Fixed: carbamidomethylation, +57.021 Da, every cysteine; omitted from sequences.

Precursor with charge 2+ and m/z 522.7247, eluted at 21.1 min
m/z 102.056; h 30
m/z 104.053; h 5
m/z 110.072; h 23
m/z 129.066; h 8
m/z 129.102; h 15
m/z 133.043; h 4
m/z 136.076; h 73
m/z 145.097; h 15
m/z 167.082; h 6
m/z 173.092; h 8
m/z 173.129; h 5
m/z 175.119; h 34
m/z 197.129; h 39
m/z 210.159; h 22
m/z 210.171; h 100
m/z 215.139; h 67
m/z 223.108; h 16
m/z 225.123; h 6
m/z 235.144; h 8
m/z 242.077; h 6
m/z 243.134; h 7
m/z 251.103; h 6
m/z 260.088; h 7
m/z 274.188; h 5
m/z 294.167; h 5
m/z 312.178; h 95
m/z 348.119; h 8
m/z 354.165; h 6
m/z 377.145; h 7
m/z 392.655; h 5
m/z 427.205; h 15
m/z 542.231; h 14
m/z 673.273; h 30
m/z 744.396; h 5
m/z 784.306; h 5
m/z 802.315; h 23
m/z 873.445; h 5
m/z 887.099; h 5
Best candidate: ELEMDDHR [very strong, 99%]
PTMs: none
Theoretical neutral mass: 1043.4342 Da
Cleavages seen: 6 of 7
Precursor neutral mass: 1043.435 Da
Order not shown by the fragments: E1-L2
Annotated peaks: a1 at 102.056, immonium M at 104.053, immonium H at 110.072, y1 at 175.119, a2 at 215.139, b2-H2O at 225.123, b2 at 243.134, y2-H2O at 294.167, y2 at 312.178, b3-H2O at 354.165, y6-H2O(2+) at 392.655, y3 at 427.205, y4 at 542.231, y5 at 673.273, y6-H2O at 784.306, y6 at 802.315

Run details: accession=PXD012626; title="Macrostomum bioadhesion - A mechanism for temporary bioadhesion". The material is from Macrostomum lignano. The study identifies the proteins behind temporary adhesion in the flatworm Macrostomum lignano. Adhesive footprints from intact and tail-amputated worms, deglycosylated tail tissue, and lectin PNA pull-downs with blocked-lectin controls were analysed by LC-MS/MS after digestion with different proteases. Sample conditions: strain: DV1; material: tail tissue; extract: deglycosylated. For digestion, trypsin was used. Data were collected with HCD fragmentation on Q Exactive.